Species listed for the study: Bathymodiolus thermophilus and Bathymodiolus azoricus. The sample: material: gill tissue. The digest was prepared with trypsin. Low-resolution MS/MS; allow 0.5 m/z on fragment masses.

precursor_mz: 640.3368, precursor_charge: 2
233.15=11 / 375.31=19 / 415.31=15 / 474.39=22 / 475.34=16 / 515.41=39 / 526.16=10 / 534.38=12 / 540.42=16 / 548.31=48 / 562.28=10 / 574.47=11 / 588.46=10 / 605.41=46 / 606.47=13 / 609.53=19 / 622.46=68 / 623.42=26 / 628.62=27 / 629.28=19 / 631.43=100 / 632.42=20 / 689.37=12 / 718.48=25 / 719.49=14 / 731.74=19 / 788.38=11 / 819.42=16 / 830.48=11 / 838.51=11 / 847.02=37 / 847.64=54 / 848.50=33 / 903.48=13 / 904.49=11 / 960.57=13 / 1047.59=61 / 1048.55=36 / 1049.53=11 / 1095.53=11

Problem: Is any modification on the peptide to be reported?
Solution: No, none.

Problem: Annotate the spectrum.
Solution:
375.31: y_3 +VEK
474.39: y_4 +V
605.41: y_5 +M
718.48: y_6 +L
847.64: y_7 +E
960.57: y_8 +I
1047.59: y_9 +S
233.15: b_2 +MT
562.28: b_5 +SIE
588.46: y_5-NH3
830.48: y_7-NH3
415.31: b_4-H2O
788.38: b_7-H2O
631.43: p-H2O²⁺
606.47: y_5 M+1
719.49: y_6 M+1
848.50: y_7 M+1
1048.55: y_9 M+1

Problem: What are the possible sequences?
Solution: MTSIELMVVEK
Estimated probability: 0.99

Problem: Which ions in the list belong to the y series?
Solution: y3, y4, y5, y6, y7, y8 and y9.